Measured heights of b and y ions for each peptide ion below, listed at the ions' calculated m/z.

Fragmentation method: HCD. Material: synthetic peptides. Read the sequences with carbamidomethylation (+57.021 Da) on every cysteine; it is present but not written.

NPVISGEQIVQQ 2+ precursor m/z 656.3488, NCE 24
147.076	100 <y1>
212.103	5 <b2>
275.135	94 <y2>
311.171	13 <b3>
374.203	27 <y3>
424.255	21 <b4>
487.287	4 <y4>
511.287	8 <b5>
568.309	3 <b6>
697.352	14 <b7>
801.410	1 <y7>
825.410	58 <b8>
888.442	9 <y8>
938.494	83 <b9>
1001.526	8 <y9>
1037.563	67 <b10>
1165.621	28 <b11>

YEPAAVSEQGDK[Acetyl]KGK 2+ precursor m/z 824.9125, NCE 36
147.113	3 <y1>
204.134	13 <y2>
293.113	25 <b2>
332.229	23 <y3>
390.166	4 <b3>
502.335	38 <y4>
532.240	5 <b5>
559.296	5 <y10(2+)>
594.815	11 <y11(2+)>
630.333	5 <y12(2+)>
674.383	30 <y6>
678.859	43 <y13(2+)>
802.442	22 <y7>
931.484	17 <y8>
1018.516	100 <y9>
1117.585	43 <y10>
1188.622	32 <y11>
1259.659	20 <y12>
1356.712	27 <y13>

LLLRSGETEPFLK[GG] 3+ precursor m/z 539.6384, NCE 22
227.175	35 <b2>
261.156	49 <y1>
309.684	82 <y4(2+)>
374.240	22 <y2>
385.232	6 <b7(2+)>
500.277	45 <b9(2+)>
521.308	18 <y3>
548.803	17 <b10(2+)>
618.361	100 <y4>
622.338	13 <b11(2+)>
639.328	8 <y10(2+)>
678.880	9 <b12(2+)>
695.870	100 <y11(2+)>
747.404	6 <y5>
752.412	45 <y12(2+)>
769.457	11 <b7>
870.504	14 <b8>
999.547	68 <b9>
1243.668	6 <b11>

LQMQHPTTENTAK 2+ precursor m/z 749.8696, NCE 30
147.113	10 <y1>
218.150	11 <y2>
242.150	45 <b2>
319.198	4 <y3>
373.190	12 <b3>
433.241	12 <y4>
499.749	10 <y9(2+)>
501.249	4 <b4>
629.298	20 <y11(2+)>
638.308	27 <b5>
663.331	4 <y6>
693.328	10 <y12(2+)>
861.431	100 <y8>
998.490	27 <y9>
1066.499	6 <b9>
1126.549	4 <y10>
1180.542	5 <b10>
1257.589	21 <y11>

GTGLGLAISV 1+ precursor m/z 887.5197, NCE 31
159.076	4 <b2>
205.118	39 <y2>
216.098	11 <b3>
318.202	14 <y3>
329.182	43 <b4>
386.203	36 <b5>
389.239	7 <y4>
499.287	39 <b6>
570.325	100 <b7>
683.409	36 <b8>
770.441	11 <b9>

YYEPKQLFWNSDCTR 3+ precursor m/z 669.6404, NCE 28
175.119	5 <y1>
276.167	4 <y2>
319.632	3 <y5(2+)>
327.134	60 <b2>
376.653	4 <y6(2+)>
405.195	1 <b6(2+)>
436.197	24 <y3>
456.177	20 <b3>
461.737	4 <b7(2+)>
469.693	8 <y7(2+)>
535.271	2 <b8(2+)>
543.227	2 <y8(2+)>
551.224	25 <y4>
553.229	2 <b4>
628.311	6 <b9(2+)>
638.256	66 <y5>
681.324	2 <b5>
685.332	2 <b10(2+)>
727.846	9 <y11(2+)>
728.848	5 <b11(2+)>
752.299	100 <y6>
776.372	82 <y12(2+)>
809.383	10 <b6>
840.894	20 <y13(2+)>
922.467	29 <b7>
938.378	63 <y7>
1069.535	26 <b8>
1085.447	18 <y8>
1198.531	9 <y9>
1255.615	2 <b9>
1326.590	6 <y10>

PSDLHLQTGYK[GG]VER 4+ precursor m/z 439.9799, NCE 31
175.119	25 <y1>
185.092	5 <b2>
202.119	2 <y3(2+)>
275.635	12 <b5(2+)>
300.119	13 <b3>
304.162	54 <y2>
323.188	4 <y4(2+)>
332.177	3 <b6(2+)>
396.206	15 <b7(2+)>
403.230	100 <y3>
404.719	4 <y5(2+)>
413.203	7 <b4>
433.230	5 <y6(2+)>
446.730	6 <b8(2+)>
452.230	1 <b11(3+)>
475.241	19 <b9(2+)>
547.783	3 <y8(2+)>
550.262	17 <b5>
553.953	2 <y13(3+)>
556.772	6 <b10(2+)>
645.368	12 <y4>
663.346	9 <b6>
791.405	6 <b7>
808.431	6 <y5>
865.453	2 <y6>
892.452	3 <b8>
949.474	14 <b9>
966.500	2 <y7>
1112.537	2 <b10>

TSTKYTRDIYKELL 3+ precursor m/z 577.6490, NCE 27
132.102	33 <y1>
189.087	40 <b2>
245.186	38 <y2>
374.229	4 <y3>
418.230	2 <b4>
419.725	7 <b7(2+)>
477.238	9 <b8(2+)>
502.324	4 <y4>
525.303	18 <y8(2+)>
533.780	15 <b9(2+)>
575.827	13 <y9(2+)>
581.293	4 <b5>
615.312	22 <b10(2+)>
657.359	65 <y10(2+)>
665.387	9 <y5>
679.359	40 <b11(2+)>
721.406	47 <y11(2+)>
743.880	82 <b12(2+)>
771.930	100 <y12(2+)>
800.422	35 <b13(2+)>
815.446	22 <y13(2+)>
1229.616	4 <b10>

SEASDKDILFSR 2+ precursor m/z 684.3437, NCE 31
175.119	12 <y1>
217.082	82 <b2>
262.151	14 <y2>
288.119	28 <b3>
375.151	6 <b4>
409.219	25 <y3>
439.758	12 <y7(2+)>
490.178	7 <b5>
497.272	8 <y8(2+)>
522.303	37 <y4>
540.788	33 <y9(2+)>
576.306	100 <y10(2+)>
618.273	2 <b6>
635.388	49 <y5>
640.828	14 <y11(2+)>
733.300	17 <b7>
750.414	70 <y6>
846.384	8 <b8>
878.509	42 <y7>
959.468	5 <b9>
993.536	34 <y8>
1080.568	42 <y9>
1106.536	2 <b10>
1151.605	38 <y10>